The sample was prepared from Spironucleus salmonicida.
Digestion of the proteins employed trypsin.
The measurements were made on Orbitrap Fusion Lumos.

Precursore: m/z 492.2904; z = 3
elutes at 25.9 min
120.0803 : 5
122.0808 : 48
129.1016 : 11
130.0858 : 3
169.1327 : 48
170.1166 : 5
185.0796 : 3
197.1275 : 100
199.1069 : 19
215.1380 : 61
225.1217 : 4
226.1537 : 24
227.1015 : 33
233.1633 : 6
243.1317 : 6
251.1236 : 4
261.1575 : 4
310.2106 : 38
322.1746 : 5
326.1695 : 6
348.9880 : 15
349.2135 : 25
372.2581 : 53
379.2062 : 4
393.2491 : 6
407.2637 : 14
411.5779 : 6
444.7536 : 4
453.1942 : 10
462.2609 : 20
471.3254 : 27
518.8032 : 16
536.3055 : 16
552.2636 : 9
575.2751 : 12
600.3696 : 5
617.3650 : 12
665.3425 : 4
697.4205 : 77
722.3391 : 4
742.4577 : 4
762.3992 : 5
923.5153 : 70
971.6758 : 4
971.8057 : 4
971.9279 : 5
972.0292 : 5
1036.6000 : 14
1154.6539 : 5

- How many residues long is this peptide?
  It contains 13 residues.

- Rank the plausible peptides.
  ELPVLPEPEVPKK, 0.99

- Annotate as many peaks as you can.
  - 129.1016: y1-H2O
- 130.0858: y1-NH3
- 169.1327: int. PV-CO
- 197.1275: int. PV
- 199.1069: int. PE-CO
- 215.1380: a2
- 225.1217: b2-H2O
- 226.1537: int. PK
- 227.1015: int. PE
- 243.1317: b2
- 310.2106: int. LPV
- 322.1746: b3-H2O
- 326.1695: int. PEV
- 349.2135: y6^2
- 372.2581: y3
- 407.2637: int. PVLP
- 411.5779: y11^3
- 453.1942: int. PEPE
- 462.2609: y8^2
- 471.3254: y4
- 518.8032: y9^2
- 536.3055: int. PVLPE
- 552.2636: int. PEPEV
- 600.3696: y5
- 697.4205: y6
- 923.5153: y8
- 1036.6000: y9